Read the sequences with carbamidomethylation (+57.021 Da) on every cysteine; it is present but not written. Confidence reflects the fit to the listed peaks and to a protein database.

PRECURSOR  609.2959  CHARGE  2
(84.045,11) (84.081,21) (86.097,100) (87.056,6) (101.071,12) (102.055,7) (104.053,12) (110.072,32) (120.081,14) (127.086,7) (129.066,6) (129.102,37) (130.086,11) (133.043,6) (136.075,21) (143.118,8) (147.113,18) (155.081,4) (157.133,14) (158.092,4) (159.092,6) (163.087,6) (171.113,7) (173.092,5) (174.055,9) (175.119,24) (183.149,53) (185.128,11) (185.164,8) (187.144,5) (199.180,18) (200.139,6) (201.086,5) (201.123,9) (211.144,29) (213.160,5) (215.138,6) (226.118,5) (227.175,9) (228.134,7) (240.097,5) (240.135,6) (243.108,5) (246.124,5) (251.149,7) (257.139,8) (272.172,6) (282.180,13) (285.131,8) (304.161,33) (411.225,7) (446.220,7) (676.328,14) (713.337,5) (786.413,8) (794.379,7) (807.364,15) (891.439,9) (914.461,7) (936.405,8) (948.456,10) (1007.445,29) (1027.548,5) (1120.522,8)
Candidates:
1. PLAEMGLSDER (99%)
Modified residues: none
Molecular formula: C50H84N14O19S
Calculated mass: 1216.5758 Da
Error: +1.2 ppm
Share of listed intensity explained: 52%
Order not shown by the fragments: G6-D9
Matched peaks:
| m/z | ion |
|---|---|
| 175.12 | y1 |
| 304.16 | y2 |
| 676.33 | y6 |
| 807.36 | y7 |
| 936.41 | y8 |
| 1007.45 | y9 |
| 1120.52 | y10 |
| 211.14 | b2 |
| 282.18 | b3 |
| 411.23 | b4 |
| 158.09 | y1-NH3 |
| 183.15 | a2 |
| 143.12 | int. GL-CO |
| 157.13 | int. LA-CO |
| 171.11 | int. GL |
| 173.09 | int. AE-CO |
| 185.13 | int. LA |
| 201.09 | int. AE |
| 201.12 | int. LS |
| 84.05 | imm(E-H2O) |
| 86.10 | imm(L/I) |
| 102.06 | imm(E) |
| 104.05 | imm(M) |

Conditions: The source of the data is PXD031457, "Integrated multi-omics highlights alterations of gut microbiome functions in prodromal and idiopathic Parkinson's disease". Sample conditions: organism: human gut metagenome; material: feces. The digesting enzyme was trypsin. For these measurements the instrument was Q Exactive HF.